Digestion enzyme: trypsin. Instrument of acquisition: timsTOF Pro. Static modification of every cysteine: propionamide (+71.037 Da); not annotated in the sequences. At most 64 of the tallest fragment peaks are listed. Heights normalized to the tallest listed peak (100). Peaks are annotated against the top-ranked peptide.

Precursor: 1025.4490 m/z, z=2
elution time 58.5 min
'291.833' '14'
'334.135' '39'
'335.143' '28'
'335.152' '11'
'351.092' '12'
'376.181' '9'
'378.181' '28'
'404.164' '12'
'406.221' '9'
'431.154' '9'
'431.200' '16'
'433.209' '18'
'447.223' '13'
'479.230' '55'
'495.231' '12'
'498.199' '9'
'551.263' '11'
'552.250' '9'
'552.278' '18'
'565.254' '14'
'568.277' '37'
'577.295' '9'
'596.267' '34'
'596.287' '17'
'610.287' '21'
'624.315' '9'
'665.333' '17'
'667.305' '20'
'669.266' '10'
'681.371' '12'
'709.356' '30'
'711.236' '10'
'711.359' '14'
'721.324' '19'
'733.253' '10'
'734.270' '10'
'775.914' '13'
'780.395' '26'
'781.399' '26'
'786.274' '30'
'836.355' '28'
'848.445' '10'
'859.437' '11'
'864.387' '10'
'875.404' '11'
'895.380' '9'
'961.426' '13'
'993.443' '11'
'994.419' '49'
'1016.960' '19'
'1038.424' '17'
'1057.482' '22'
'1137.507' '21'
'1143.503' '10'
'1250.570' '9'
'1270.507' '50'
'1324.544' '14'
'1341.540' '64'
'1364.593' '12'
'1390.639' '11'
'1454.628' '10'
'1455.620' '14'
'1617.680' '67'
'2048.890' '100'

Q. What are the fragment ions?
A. 378.181 [y3+ +CGK], 479.230 [y4+ +T], 721.324 [y6+ +NQ], 836.355 [y7+ +D], 994.419 [y9+ +SA], 1270.507 [y11+ +EM(+15.99)], 1341.540 [y12+ +A], 1454.628 [y13+ +L], 1617.680 [y14+ +Y], 334.135 [b3+ +GFE], 433.209 [b4+ +V], 596.267 [b5+ +Y], 709.356 [b6+ +L], 780.395 [b7+ +A], 1143.503 [b10+ +EM(+15.99)S], 568.277 [a5+], 993.443 [p-CH4SO++], 781.399 [b7+ isotope], 1455.620 [y13+ isotope]

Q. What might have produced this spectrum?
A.
1. GFEVYLAEM(+15.99)SADNQTCGK (99%)

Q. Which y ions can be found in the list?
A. y3, y4, y6, y7, y9, y11, y12, y13 and y14.

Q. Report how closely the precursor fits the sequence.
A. The error is +0.7 ppm relative to the theoretical m/z of 1025.4482.

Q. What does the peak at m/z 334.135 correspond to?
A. m/z 334.135 is labelled b3+, which refers to the first 3 residues (GFE), charge 1+.

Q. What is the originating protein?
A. YLP motif-containing protein 1 (YLPM1, P49750), residues 1952 to 1969.